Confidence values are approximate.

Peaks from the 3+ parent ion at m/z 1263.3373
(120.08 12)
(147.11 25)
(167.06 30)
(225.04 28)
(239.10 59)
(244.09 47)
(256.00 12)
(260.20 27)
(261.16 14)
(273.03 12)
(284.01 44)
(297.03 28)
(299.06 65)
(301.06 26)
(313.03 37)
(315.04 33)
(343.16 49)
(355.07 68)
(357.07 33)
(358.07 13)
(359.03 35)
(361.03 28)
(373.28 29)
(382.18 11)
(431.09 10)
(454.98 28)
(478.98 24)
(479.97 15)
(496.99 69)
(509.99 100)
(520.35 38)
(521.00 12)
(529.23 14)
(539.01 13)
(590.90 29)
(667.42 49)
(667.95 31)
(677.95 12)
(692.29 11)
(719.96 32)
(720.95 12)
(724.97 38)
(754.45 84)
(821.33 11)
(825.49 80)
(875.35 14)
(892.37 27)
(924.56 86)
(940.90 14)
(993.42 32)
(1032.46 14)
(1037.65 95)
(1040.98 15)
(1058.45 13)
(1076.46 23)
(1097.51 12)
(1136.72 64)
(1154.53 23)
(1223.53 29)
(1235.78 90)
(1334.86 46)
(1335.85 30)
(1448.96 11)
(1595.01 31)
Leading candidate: NEVADYEATTFSIFYNNTLFLVVVIVASFFILK
Reliability: 99%
Next best: nothing close
PTMs: none
Molecular formula: C183H271N37O50
Theoretical neutral mass: 3786.9801 Da
Error: +2.6 ppm
Backbone bonds with an ion: 20 of 32
From protein: Translocon-associated protein subunit gamma (SSR3, Q9UNL2)
Fragment matches:
147.11  y1
260.20  y2
373.28  y3
520.35  y4
667.42  y5
754.45  y6
825.49  y7
924.56  y8
1037.65  y9
1136.72  y10
1235.78  y11
1334.86  y12
1595.01  y14
244.09  b2
343.16  b3
529.23  b5
692.29  b6
821.33  b7
892.37  b8
993.42  b9
875.35  b8-NH3
1076.46  b10-H2O
1223.53  b11-H2O
261.16  internal-IF
382.18  internal-SFF
120.08  imm. F

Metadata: Taxonomy: Homo sapiens. The enzyme used for digestion was trypsin. These are HCD spectra.